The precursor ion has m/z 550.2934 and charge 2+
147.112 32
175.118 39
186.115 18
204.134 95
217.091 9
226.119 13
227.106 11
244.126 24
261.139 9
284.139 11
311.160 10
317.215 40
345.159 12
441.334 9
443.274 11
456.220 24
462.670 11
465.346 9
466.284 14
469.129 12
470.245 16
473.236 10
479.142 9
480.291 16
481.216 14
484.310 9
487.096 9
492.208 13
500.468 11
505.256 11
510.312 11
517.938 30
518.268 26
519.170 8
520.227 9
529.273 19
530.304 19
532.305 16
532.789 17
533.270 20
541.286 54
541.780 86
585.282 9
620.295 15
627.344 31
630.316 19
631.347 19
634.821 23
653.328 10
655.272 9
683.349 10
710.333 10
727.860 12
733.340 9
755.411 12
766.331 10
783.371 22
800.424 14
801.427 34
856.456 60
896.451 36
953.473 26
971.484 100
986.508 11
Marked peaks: 147.112 is y1 +K, 204.134 is y2 +G, 317.215 is y3 +L, 480.291 is y4 +Y, 627.344 is y5 +F, 755.411 is y6 +Q, 856.456 is y7 +T, 971.484 is y8 +D, 244.126 is b2 +KD, 473.236 is b4 +TQ, 620.295 is b5 +F, 783.371 is b6 +Y, 896.451 is b7 +L, 953.473 is b8 +G, 226.119 is b2-H2O, 227.106 is b2-NH3, 766.331 is b6-NH3, 541.286 is p-H2O^2+, 541.780 is p-NH3^2+, 492.208 is internal-DTQF
Best hit: KDTQFYLGK
Reliability: 0.99
Modifications: none | Calculated mass: 1098.5710 Da | Precursor mass error: +1.2 ppm | Matched intensity: 52% | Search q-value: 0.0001 | Measured neutral mass: 1098.572 Da | Order taken from the database: none

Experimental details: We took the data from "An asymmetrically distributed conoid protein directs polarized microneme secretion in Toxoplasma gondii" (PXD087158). Sample organism: Toxoplasma gondii ME49. Sample details: extract: streptavidin enrichment of biotinylated proteins, in-gel tryptic digest. Proteolytic enzyme: trypsin.